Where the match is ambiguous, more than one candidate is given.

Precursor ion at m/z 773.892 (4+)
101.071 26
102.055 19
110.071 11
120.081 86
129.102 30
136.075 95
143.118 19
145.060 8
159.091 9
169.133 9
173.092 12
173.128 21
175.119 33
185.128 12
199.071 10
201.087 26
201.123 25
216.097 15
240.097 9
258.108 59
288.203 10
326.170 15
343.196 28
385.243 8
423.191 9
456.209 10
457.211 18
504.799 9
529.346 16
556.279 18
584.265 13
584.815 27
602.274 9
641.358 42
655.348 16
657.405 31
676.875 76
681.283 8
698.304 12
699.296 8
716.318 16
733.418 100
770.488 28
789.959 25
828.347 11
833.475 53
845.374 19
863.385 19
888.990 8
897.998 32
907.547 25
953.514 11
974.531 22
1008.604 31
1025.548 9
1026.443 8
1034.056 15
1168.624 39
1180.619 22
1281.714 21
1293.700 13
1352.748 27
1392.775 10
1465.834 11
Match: ESKEQNFYGSQESIIALC[Carbamidomethyl]THLQQLIR, very strong
Molecular formula: C134H214N38O44S; Calculated mass: 3091.5397 Da; Intensity explained: 79%; Cleavages seen: 19 of 25; Organism: Homo sapiens; Neutral mass: 3091.539 Da; Order not fixed by the main ion series: E1-K3, E4-Q5, G9-Q11, Q23-L24
Labelled peaks: y12(2+) at 733.42; Y immonium at 136.08; F immonium at 120.08; y11(2+) at 676.88; internal EQ at 258.11; y14(2+) at 833.48; y10(2+) at 641.36; y9 at 1168.62; y1 at 175.12; y15(2+) at 898.00; y5 at 657.41; y6 at 770.49; y9(2+) at 584.82; y11 at 1352.75; Q immonium at 101.07; y7 at 907.55; internal SI at 201.12; y13(2+) at 789.96; internal SI-CO at 173.13; y10 at 1281.71; a1 at 102.06; b7 at 863.39; b7-H2O at 845.37; y4 at 529.35; b6 at 716.32; y18(2+) at 1034.06; internal SQ at 216.10; b5-H2O at 584.27; internal IA at 185.13; b3(2+) at 173.09; b6-H2O at 698.30; y16-NH3(2+) at 953.51; y12 at 1465.83; H immonium at 110.07; b4-H2O at 456.21; y2 at 288.20; b2-H2O at 199.07; y18-NH3(2+) at 1025.55; b7-H2O(2+) at 423.19; internal EQ-H2O at 240.10; b5 at 602.27; y8(2+) at 504.80; b8 at 1026.44; y15-H2O(2+) at 888.99; internal GS at 145.06; internal SIIA at 385.24; b6-NH3 at 699.30

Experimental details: This sample is of Homo sapiens origin. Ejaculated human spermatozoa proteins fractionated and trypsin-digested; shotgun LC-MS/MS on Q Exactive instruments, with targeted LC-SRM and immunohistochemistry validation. The sample: material: ejaculated spermatozoa. The protease here was trypsin. Fragmentation was carried out by HCD.